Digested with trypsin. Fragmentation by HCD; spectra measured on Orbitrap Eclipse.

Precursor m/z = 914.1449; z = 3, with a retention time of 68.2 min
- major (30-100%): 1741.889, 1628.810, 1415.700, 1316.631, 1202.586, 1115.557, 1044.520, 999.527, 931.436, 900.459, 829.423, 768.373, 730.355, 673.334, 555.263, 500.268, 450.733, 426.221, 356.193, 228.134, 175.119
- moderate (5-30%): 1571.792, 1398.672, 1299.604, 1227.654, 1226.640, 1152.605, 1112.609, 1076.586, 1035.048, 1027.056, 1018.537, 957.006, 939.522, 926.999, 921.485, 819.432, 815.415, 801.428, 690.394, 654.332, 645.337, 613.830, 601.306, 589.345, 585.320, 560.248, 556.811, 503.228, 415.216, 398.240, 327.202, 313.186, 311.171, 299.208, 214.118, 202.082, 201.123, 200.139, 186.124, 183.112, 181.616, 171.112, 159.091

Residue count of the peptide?
It has 27 residues.

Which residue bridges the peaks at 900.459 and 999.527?
Delta = 99.068; match: valine (V) (residue mass 99.068).

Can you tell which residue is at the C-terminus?
Arginine, i.e. R.

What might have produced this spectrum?
(cam)-IGQM(ox)GLGVAVLGGVVNSALYNVEGGHR
Posterior probability: 90%

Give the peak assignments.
[(175.119, "y1 +R"), (426.221, "y4 +GGH"), (555.263, "y5 +E"), (654.332, "y6 +V"), (768.373, "y7 +N"), (931.436, "y8 +Y"), (1044.520, "y9 +L"), (1115.557, "y10 +A"), (1202.586, "y11 +S"), (1316.631, "y12 +N"), (1415.700, "y13 +V"), (1571.792, "y15 +GV"), (1628.810, "y16 +G"), (1741.889, "y17 +L"), (171.112, "b1 +(cam)-I"), (228.134, "b2 +G"), (356.193, "b3 +Q"), (503.228, "b4 +M(ox)"), (560.248, "b5 +G"), (673.334, "b6 +L"), (730.355, "b7 +G"), (829.423, "b8 +V"), (900.459, "b9 +A"), (999.527, "b10 +V"), (1112.609, "b11 +L"), (1299.604, "y12-NH3"), (1398.672, "y13-NH3"), (1152.605, "b12-NH3"), (200.139, "a2"), (645.337, "a6"), (801.428, "a8"), (186.124, "internal VN-CO"), (202.082, "internal NS"), (214.118, "internal VN"), (313.186, "internal VVN"), (327.202, "internal GLGV")]

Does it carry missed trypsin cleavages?
No.

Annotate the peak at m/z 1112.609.
m/z 1112.609 is assigned as b11, that is, the first 11 residues (IGQMGLGVAVL), charge 1+.

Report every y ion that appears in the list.
y1, y4, y5, y6, y7, y8, y9, y10, y11, y12, y13, y15, y16 and y17.

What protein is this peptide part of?
Prohibitin 1 (Phb1, P24156), residues 9 to 35.